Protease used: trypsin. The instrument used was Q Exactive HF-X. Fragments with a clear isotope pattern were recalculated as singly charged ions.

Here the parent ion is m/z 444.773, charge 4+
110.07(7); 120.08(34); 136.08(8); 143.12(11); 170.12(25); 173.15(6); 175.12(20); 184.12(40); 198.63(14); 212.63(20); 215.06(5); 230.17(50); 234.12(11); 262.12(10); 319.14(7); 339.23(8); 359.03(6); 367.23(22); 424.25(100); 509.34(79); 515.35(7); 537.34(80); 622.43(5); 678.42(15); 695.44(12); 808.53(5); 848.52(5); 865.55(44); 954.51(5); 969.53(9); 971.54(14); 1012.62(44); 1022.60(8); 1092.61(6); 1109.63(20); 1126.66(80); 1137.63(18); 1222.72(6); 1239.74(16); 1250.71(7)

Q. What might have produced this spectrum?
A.
* (tmt)-HGLINFGIYK(tmt)R, probability 99%

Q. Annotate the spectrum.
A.
b2+: 424.25
b3+: 537.34
y7+: 1126.66
a3+: 509.34
whole tag: 230.17
y6+: 1012.62
y5+: 865.55
b1++: 184.12
Imm-F: 120.08
b1+: 367.23
y7-NH3+: 1109.63
y1+: 175.12
b2++: 212.63
y8+: 1239.74
y3-NH3+: 678.42
y3+: 695.44
internal NF-CO: 234.12
internal NF: 262.12
Imm-Y: 136.08
a1+: 339.23
internal NFG: 319.14
Imm-H: 110.07
y2-NH3+: 515.35
y8-NH3+: 1222.72
y5-NH3+: 848.52
y4+: 808.53

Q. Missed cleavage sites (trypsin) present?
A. 1, C-terminal to K10.